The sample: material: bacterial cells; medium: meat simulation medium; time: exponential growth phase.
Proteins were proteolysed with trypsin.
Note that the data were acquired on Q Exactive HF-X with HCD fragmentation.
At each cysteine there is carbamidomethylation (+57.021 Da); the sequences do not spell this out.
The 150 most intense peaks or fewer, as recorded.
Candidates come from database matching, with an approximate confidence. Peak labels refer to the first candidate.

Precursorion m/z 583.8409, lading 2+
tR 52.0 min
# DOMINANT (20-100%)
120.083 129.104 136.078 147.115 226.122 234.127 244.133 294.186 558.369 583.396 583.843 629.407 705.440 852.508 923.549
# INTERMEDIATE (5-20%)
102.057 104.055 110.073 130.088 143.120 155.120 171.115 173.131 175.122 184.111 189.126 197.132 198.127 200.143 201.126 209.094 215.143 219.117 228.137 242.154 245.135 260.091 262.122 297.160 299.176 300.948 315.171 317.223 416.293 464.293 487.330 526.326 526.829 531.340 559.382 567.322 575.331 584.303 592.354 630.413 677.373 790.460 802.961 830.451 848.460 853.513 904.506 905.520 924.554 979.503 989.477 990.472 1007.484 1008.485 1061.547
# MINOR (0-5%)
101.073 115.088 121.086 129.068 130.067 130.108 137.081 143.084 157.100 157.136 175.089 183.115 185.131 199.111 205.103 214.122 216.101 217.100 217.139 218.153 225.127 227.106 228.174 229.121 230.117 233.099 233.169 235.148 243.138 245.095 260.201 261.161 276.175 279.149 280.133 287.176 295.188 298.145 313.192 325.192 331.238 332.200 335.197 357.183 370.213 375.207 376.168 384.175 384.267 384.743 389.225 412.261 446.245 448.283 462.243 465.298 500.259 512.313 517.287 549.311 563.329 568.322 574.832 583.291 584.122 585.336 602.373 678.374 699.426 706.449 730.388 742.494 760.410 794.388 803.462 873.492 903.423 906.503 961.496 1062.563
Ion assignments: imm Q at 101.073, imm F at 120.083, imm F iso1 at 121.086, y1-H2O at 129.104, y1-NH3 at 130.088, y1-H2O iso1 at 130.108, y1 at 147.115, b2-H2O at 226.122, b2-NH3 at 227.106, b2 at 244.133, b2 iso1 at 245.135, y2-H2O at 276.175, a3 at 287.176, y2 at 294.186, y2 iso1 at 295.188, b3-H2O at 297.160, b3-NH3 at 298.145, int(LQG) at 299.176, b3 at 315.171, int(AFL) at 332.200, int(FLQ) at 389.225, int(LQGI) at 412.261, int(FLQG) at 446.245, b4 at 462.243, y4 at 464.293, y4 iso1 at 465.298, y9(2+) at 526.326, y9(2+) iso1 at 526.829, precursor-H2O(2+) at 574.832, b5 at 575.331, precursor(2+) at 583.843, y5 at 592.354, y6 at 705.440, y6 iso1 at 706.449, b7 at 760.410, y7 at 852.508, y7 iso1 at 853.513, b8 at 873.492, y8 at 923.549, y8 iso1 at 924.554
Best candidate: DKAFLQGIFK
Certainty: secure
Other candidates: none in contention
Mods: none | Elemental formula: C56H87N13O14 | Mass error: +15.2 ppm | Bond coverage: 9 of 9 | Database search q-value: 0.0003 | Taxon: Carnobacterium divergens | Residues whose order the peaks leave open: none